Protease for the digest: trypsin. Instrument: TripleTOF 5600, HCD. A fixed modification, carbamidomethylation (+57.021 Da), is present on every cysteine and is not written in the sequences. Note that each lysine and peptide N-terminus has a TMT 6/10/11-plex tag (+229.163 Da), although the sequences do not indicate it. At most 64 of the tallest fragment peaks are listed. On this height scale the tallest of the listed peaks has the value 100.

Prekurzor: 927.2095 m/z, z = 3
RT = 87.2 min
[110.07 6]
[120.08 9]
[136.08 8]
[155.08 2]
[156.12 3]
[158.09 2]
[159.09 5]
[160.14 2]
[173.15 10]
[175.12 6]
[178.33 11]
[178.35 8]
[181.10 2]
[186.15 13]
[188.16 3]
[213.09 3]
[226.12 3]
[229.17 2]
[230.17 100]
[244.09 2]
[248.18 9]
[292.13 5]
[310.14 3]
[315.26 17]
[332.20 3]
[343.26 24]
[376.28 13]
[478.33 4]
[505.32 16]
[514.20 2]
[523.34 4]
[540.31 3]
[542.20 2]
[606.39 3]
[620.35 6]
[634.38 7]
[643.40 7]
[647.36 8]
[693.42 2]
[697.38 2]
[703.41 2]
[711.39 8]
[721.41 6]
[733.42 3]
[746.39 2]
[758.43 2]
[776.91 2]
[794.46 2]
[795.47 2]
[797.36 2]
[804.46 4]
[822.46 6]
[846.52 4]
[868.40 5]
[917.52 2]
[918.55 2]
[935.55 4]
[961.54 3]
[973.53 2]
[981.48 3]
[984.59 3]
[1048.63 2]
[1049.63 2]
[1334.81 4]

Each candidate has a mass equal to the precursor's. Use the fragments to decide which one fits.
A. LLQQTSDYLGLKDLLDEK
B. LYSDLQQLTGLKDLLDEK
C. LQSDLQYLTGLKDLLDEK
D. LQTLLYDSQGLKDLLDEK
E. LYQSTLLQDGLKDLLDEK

Option E. Tally of matched b and y ions: 7 for A, 8 for B, 8 for C, 7 for D and 11 for E.

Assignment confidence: 0.99
Marked peaks:
* 136.08 = Y immonium
* 230.17 = cleaved tag
* 315.26 = a1
* 343.26 = b1
* 376.28 = y1
* 478.33 = a2
* 505.32 = y2
* 606.39 = a3
* 620.35 = y3
* 634.38 = b3
* 643.40 = internal DGLK
* 703.41 = b4-18
* 721.41 = b4
* 804.46 = b5-18
* 822.46 = b5
* 846.52 = y5
* 935.55 = b6
* 961.54 = y6
* 1048.63 = b7
* 1049.63 = b7+i